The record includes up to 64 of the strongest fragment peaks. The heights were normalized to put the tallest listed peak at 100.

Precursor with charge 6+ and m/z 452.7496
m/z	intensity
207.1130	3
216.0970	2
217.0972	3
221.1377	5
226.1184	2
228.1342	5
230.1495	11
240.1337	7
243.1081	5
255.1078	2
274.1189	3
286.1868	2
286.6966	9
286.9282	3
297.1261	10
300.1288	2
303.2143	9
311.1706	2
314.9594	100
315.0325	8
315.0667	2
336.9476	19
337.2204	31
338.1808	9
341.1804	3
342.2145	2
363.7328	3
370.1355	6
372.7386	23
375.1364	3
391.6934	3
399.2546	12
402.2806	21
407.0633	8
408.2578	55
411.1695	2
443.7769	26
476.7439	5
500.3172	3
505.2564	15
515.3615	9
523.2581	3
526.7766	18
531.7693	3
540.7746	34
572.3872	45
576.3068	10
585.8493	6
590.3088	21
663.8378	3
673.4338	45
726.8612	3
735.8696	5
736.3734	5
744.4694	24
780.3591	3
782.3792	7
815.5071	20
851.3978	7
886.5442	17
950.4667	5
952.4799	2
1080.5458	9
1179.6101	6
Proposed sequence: TKEQASHLGGAVFSGAGNIAAATGLVKR
Assignment confidence: 99%
Runners-up: none
Modifications: none
Elemental formula: C117H195N37O37
Precursor mass error: +0.9 ppm
Explained intensity: 69%
Bonds covered: 18 of 27
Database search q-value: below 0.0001
Measured neutral mass: 2710.454 Da
Order not shown by the fragments: T1-K2, E3-H7, L8-G9, S14-G15, G17-N18, K27-R28
Assigned peaks:
| m/z | ion |
|---|---|
| 303.2143 | y2 |
| 402.2806 | y3 |
| 515.3615 | y4 |
| 572.3872 | y5 |
| 286.6966 | y5++ |
| 673.4338 | y6 |
| 337.2204 | y6++ |
| 744.4694 | y7 |
| 372.7386 | y7++ |
| 815.5071 | y8 |
| 408.2578 | y8++ |
| 886.5442 | y9 |
| 443.7769 | y9++ |
| 500.3172 | y10++ |
| 585.8493 | y12++ |
| 230.1495 | b2 |
| 782.3792 | b7 |
| 391.6934 | b7++ |
| 952.4799 | b9 |
| 476.7439 | b9++ |
| 505.2564 | b10++ |
| 1080.5458 | b11 |
| 540.7746 | b11++ |
| 1179.6101 | b12 |
| 590.3088 | b12++ |
| 663.8378 | b13++ |
| 735.8696 | b15++ |
| 286.1868 | y2-NH3 |
| 363.7328 | y7-H2O++ |
| 399.2546 | y8-H2O++ |
| 341.1804 | b3-H2O |
| 531.7693 | b11-H2O++ |
| 726.8612 | b15-H2O++ |
| 216.0970 | int. SGA |
| 228.1342 | int. NI |
| 243.1081 | int. AGN |
| 300.1288 | int. GAGN |
| 338.1808 | int. SHL |
| 736.3734 | b15++ isotope |

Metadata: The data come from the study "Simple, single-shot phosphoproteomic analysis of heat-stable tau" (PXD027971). Species listed for the study: Macaca mulatta and Rattus norvegicus. The sample: material: dorsolateral prefrontal cortex; time: 25.3 years of age; age group: aged; extract: heat-stable fraction, total lysate (unenriched). The proteins underwent trypsin digestion. For these measurements the instrument was Q Exactive.